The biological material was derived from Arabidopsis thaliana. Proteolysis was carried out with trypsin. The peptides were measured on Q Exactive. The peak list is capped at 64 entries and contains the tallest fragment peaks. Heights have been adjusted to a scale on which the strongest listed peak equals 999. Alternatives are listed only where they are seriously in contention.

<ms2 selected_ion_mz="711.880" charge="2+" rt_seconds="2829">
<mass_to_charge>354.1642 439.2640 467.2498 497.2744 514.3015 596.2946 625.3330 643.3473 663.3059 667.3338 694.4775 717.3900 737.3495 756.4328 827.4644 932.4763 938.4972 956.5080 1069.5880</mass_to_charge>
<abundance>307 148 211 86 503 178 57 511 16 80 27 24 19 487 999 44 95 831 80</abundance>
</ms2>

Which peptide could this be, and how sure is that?
[-17.0265]-QELLEAIEPLER [0.99]

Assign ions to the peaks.
827.4644 → y7
956.5080 → y8
643.3473 → y5
514.3015 → y4
756.4328 → y6
354.1642 → b3
467.2498 → b4
596.2946 → b5
938.4972 → y8-H2O
497.2744 → y4-NH3
1069.5880 → y9
667.3338 → b6
625.3330 → y5-H2O

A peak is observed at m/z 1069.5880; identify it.
The signal at m/z 1069.5880 corresponds to y9, namely the last 9 residues (LEAIEPLER), charge 1+.

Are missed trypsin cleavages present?
None.

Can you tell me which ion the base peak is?
m/z 827.4644 is labelled y7, which refers to the last 7 residues (AIEPLER), charge 1+.